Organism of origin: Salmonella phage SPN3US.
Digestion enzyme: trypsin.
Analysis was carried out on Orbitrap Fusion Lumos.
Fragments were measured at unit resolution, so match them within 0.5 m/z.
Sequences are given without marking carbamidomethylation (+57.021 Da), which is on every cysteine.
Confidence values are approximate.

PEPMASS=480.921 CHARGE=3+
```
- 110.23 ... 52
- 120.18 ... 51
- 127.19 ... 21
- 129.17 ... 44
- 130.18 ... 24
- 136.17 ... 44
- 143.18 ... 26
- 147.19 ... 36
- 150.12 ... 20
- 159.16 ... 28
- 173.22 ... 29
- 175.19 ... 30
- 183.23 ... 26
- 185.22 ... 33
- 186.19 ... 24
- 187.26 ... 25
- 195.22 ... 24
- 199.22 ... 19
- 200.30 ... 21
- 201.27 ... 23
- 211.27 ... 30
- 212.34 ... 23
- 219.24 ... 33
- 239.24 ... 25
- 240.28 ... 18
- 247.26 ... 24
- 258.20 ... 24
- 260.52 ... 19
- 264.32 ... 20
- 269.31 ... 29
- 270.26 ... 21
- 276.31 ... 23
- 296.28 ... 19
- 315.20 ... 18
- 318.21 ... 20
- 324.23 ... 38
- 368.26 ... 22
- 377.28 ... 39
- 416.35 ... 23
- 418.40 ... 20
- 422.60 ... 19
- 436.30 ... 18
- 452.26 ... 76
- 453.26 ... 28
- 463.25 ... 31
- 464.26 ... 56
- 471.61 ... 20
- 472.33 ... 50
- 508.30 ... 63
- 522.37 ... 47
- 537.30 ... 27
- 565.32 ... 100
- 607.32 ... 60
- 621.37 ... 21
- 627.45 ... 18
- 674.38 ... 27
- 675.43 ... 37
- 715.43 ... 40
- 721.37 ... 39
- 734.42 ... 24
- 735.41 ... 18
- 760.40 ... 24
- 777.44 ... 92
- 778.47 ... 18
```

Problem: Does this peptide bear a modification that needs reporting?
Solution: None to report.

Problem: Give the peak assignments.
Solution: [(147.19, "y1"), (276.31, "y2"), (377.28, "y3"), (508.30, "y4"), (607.32, "y5"), (777.44, "y7"), (195.22, "b2"), (324.23, "b3"), (452.26, "b4"), (565.32, "b5"), (721.37, "b7"), (129.17, "y1-H2O"), (258.20, "y2-H2O"), (760.40, "y7-NH3"), (296.28, "a3"), (537.30, "a5"), (110.23, "Imm-H"), (453.26, "b4 13C"), (778.47, "y7 13C")]

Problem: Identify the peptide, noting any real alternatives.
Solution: GHEQLVGLVMTEK
Confidence: near certain

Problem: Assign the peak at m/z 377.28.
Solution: The peak at m/z 377.28 is the ion y3, which here means the last 3 residues (TEK), charge 1+.